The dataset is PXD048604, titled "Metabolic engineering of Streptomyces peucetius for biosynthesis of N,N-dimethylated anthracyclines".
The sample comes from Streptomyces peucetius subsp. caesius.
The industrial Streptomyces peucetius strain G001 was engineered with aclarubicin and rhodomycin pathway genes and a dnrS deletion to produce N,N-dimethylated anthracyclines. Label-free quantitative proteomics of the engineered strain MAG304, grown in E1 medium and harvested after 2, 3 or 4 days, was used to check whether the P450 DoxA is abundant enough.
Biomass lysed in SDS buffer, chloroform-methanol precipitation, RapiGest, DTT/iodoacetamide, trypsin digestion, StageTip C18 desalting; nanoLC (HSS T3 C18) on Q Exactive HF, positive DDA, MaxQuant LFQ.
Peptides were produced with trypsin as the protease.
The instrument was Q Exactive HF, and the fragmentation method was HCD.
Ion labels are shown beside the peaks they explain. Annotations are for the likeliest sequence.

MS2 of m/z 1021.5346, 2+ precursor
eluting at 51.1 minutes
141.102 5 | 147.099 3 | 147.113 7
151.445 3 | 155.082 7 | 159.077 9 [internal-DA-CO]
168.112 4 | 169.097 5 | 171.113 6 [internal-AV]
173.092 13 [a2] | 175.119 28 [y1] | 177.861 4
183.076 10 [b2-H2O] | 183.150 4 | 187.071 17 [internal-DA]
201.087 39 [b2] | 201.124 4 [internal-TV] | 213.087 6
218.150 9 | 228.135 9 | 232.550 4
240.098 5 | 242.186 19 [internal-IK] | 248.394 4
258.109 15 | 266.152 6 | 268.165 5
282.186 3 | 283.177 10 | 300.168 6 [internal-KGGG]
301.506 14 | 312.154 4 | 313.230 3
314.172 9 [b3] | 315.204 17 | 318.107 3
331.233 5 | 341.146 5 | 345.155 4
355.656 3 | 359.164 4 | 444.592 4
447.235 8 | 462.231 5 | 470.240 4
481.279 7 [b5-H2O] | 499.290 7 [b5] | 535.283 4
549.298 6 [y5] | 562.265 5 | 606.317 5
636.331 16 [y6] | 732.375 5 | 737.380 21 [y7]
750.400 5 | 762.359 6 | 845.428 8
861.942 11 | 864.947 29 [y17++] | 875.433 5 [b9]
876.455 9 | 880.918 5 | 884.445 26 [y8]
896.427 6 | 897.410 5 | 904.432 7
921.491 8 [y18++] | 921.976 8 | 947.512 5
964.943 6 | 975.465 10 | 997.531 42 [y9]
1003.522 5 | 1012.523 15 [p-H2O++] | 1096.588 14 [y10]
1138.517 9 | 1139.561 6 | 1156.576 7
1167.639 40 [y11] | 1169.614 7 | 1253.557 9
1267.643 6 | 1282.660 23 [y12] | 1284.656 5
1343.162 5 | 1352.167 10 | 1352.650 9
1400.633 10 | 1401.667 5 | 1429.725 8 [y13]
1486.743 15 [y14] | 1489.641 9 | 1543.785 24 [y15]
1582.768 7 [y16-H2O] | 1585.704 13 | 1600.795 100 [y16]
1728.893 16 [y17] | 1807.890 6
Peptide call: EAIKGGGFDAVLFTSSSTVR (very high)
Modifications: none
Molecular formula: C90H144N24O30
Mass error: +3.2 ppm
Cleavages seen: 15 of 19
Protein: uroporphyrinogen-III C-methyltransferase (OGH68_20800, A0ABY6I9I9)
Residues: 452-471
Organism: Streptomyces peucetius
Observed mass: 2041.055 Da
Residues the ladder does not order: E1-A2, S16-V19